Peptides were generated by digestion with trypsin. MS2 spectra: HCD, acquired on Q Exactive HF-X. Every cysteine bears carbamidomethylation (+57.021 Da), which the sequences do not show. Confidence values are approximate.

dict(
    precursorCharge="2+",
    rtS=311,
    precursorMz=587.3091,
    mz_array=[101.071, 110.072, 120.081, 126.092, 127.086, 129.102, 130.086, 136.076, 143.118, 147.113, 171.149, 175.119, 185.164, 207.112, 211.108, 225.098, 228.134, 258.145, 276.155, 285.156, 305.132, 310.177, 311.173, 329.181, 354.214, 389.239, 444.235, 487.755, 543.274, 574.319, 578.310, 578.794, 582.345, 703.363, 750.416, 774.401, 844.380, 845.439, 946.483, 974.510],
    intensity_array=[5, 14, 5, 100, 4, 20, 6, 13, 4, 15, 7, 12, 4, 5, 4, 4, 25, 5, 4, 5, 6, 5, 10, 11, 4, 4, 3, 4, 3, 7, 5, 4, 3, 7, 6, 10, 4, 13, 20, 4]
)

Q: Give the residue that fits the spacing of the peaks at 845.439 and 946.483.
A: Subtraction gives 101.044, which matches the residue mass of threonine (T) (101.048).

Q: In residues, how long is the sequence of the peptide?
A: 11 residues in total.

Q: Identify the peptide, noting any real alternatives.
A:
1. GK[+42.0106]TAAEGQIEK (0.99)

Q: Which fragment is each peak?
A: 126.092 -> Imm-K(ac)-NH3, 228.134 -> b2, 129.102 -> y1-H2O, 946.483 -> y9, 147.113 -> y1, 845.439 -> y8, 329.181 -> b3, 774.401 -> y7, 311.173 -> b3-H2O, 574.319 -> y5, 703.363 -> y6, 130.086 -> y1-NH3, 578.310 -> p-H2O^2+, 258.145 -> y2-H2O, 101.071 -> Imm-Q, 143.118 -> Imm-K(ac), 211.108 -> b2-NH3, 389.239 -> y3, 578.794 -> p-NH3^2+, 276.155 -> y2

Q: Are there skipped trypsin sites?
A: It has none.

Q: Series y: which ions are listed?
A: y1, y2, y3, y5, y6, y7, y8 and y9.

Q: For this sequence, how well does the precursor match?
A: Referenced to the computed m/z of 587.3091, the error is -0.1 ppm.